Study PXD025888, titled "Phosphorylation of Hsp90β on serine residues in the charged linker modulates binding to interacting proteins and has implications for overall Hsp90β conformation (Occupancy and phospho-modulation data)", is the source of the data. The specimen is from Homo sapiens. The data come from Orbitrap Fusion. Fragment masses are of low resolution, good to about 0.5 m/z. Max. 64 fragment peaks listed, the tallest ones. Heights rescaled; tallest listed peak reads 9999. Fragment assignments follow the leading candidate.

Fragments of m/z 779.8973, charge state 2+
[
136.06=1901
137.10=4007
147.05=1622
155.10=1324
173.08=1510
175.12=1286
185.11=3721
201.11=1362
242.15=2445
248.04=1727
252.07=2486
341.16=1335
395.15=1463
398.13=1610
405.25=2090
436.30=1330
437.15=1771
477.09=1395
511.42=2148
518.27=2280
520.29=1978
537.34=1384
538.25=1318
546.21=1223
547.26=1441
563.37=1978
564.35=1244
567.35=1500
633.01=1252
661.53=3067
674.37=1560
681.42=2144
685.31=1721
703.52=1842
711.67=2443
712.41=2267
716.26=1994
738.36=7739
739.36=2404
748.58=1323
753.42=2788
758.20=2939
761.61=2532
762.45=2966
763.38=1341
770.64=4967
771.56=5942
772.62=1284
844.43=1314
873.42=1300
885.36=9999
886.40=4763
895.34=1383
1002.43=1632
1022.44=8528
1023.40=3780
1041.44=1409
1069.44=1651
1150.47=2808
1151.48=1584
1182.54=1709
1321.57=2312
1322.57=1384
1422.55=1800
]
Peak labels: 136.06 (imm Y), 185.11 (y1), 242.15 (y2), 405.25 (y3), 518.27 (y4), 520.29 (b5-NH3), 537.34 (b5), 633.01 (y10++), 661.53 (y11++), 674.37 (b6), 681.42 (y5), 738.36 (y6), 739.36 (y6 isotope), 770.64 (parent-H2O++), 885.36 (y7), 886.40 (y7 isotope), 1022.44 (y8), 1023.40 (y8 isotope), 1041.44 (b9), 1150.47 (y9), 1151.48 (y9 isotope), 1321.57 (y11), 1322.57 (y11 isotope), 1422.55 (y12)
Match: K(+8.01)TGNQHFGYLYGR(+10.01)
Probability: 99%
Mods: a heavy SILAC label on K1 and a heavy SILAC label on R13; Molecular formula: C58[13C]12H101N15[15N]6O19; Calculated mass: 1557.7807 Da; Cleavages seen: 12 of 12; Species: Homo sapiens; Observed mass: 1557.780 Da; Residues the ladder does not order: none